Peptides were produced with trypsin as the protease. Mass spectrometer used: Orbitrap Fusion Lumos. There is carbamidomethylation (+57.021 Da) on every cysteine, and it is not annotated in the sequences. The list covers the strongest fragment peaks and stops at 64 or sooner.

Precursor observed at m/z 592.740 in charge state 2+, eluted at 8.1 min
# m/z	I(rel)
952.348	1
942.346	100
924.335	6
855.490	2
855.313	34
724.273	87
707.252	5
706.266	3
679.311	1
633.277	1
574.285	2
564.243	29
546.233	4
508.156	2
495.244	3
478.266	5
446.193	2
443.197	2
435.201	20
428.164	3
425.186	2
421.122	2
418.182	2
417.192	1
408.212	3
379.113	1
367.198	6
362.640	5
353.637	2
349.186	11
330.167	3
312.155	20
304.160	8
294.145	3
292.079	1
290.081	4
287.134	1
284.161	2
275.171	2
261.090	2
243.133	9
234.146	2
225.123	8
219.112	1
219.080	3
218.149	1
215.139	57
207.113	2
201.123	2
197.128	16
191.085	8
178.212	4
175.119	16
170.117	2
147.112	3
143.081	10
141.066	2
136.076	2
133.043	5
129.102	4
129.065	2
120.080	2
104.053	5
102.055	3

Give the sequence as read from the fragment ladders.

The precursor appears at m/z 592.740 with charge 2+; its neutral mass is 1183.465 Da.

y series read C-terminus first; origin at water plus a proton (19.018):
y1 175.119: +156.101 = R
y2 304.160: +129.041 = E
y3 435.201: +131.041 = M
y4 564.243: +129.042 = E
y5 724.273: +160.030 = C(+57.02)
y6 855.313: +131.040 = M
y7 942.346: +87.033 = S
MH+ minus the last y ion: 242.13 = perhaps E + L/I, or K + N (order unknown)

b series from the N-terminal end, starting value H+ (1.007):
b2 243.133: +242.126 = perhaps E + L/I, or K + N (order unknown)
b3 330.167: +87.034 = S

From these steps alone: {242.126}SMCEMER.

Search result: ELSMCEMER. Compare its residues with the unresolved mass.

242.126 Da is EL, whose residues add up to 242.127.
Peptide mass: 1183.467 Da (calculated).

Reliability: 0.99
Fragment ions: y1 = 175.119 | y2 = 304.160 | y3 = 435.201 | y4 = 564.243 | y5 = 724.273 | y5++ = 362.640 | y6 = 855.313 | y6++ = 428.164 | y7 = 942.346 | b2 = 243.133 | b3 = 330.167 | y2-NH3 = 287.134 | y3-H2O = 417.192 | y4-H2O = 546.233 | y5-H2O = 706.266 | y5-NH3 = 707.252 | y5-H2O++ = 353.637 | y7-H2O = 924.335 | b2-H2O = 225.123 | b3-H2O = 312.155 | b4-H2O = 443.197 | a1 = 102.055 | a2 = 215.139 | internal-SM-CO = 191.085 | internal-LS = 201.123 | internal-SM = 219.080 | internal-EM = 261.090 | internal-CE = 290.081 | internal-MC = 292.079 | internal-MCE = 421.122 | imm. M = 104.053 | imm. C(cam) = 133.043